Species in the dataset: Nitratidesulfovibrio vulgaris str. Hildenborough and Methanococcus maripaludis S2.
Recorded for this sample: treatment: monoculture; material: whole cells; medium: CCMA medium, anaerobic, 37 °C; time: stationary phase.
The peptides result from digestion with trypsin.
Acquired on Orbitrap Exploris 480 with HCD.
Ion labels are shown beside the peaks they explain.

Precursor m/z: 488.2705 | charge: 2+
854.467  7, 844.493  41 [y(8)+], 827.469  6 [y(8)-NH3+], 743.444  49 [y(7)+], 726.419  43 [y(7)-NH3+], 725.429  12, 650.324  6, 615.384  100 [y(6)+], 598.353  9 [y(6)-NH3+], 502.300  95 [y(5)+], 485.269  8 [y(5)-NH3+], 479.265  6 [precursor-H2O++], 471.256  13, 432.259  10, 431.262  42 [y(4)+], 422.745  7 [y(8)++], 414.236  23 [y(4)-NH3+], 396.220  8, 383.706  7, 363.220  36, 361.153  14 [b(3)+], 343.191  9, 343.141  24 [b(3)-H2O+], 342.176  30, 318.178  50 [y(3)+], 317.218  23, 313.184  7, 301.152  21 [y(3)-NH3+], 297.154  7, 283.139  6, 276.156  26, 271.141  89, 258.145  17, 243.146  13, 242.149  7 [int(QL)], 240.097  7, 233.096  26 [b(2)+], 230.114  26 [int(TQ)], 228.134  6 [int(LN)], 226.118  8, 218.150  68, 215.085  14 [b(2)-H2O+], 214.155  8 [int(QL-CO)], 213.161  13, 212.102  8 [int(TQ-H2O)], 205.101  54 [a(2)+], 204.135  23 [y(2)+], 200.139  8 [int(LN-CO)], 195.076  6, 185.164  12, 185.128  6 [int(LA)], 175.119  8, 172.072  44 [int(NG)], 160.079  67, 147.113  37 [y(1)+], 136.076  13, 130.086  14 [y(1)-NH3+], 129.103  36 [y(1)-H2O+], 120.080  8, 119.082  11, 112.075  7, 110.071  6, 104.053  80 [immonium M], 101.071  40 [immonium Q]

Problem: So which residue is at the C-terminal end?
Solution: Lysine, i.e. K.

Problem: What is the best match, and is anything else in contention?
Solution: MTQLALNGK (prob. 99%)

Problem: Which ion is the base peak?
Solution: That peak, m/z 615.384, is y(6)+: the last 6 residues (LALNGK), charge 1+.

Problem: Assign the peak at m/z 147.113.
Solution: Identity of m/z 147.113: y(1)+ - the last residue (K), charge 1+.

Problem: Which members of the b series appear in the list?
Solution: b2 and b3.

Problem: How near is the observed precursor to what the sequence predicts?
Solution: Calc. m/z 488.2682, error +4.7 ppm.